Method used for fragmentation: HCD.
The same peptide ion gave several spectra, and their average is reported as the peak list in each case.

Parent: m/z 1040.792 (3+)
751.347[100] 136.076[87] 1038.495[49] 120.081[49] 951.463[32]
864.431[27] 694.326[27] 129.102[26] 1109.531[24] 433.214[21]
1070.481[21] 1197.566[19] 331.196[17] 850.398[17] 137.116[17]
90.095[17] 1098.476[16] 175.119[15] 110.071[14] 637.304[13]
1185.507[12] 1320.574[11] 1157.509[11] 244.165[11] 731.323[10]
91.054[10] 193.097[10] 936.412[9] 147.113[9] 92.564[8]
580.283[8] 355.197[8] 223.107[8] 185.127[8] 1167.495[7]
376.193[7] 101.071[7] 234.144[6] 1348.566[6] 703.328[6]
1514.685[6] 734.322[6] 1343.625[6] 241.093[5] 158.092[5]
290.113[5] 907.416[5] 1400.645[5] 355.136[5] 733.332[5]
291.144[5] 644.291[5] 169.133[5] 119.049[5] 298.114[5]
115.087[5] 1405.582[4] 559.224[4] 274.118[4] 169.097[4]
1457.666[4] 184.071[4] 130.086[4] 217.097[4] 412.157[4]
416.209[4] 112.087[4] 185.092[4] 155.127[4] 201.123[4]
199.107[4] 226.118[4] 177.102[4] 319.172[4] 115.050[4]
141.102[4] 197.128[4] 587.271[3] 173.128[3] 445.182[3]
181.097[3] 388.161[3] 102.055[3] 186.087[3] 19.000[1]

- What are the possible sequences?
  VCGRGGGGSFGYSYGGGSGGGFSASSLGGGFGGGSR
Est. probability: 0.99
Close rivals: none

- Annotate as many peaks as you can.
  [(112.09, "immonium R-NH3"), (115.05, "int. GG"), (120.08, "immonium F"), (136.08, "immonium Y"), (158.09, "y1-NH3"), (173.13, "int. SL-CO"), (175.12, "y1"), (201.12, "int. SL"), (319.17, "y3"), (376.19, "y4"), (416.21, "b4"), (433.21, "y5"), (580.28, "y6"), (587.27, "b7"), (637.30, "y7"), (644.29, "b8"), (694.33, "y8"), (703.33, "a9"), (731.32, "b9"), (733.33, "y9-H2O"), (734.32, "y9-NH3"), (751.35, "y9"), (864.43, "y10"), (951.46, "y11"), (1038.50, "y12"), (1070.48, "a12"), (1098.48, "b12"), (1109.53, "y13"), (1157.51, "a13"), (1167.50, "b13-H2O"), (1185.51, "b13"), (1320.57, "a14"), (1343.63, "y15"), (1348.57, "b14"), (1400.65, "y16"), (1405.58, "b15"), (1457.67, "y17"), (1514.69, "y18")]

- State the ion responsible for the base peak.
  The peak at m/z 751.347 belongs to y9, i.e. the last 9 residues (GGGFGGGSR), charge 1+.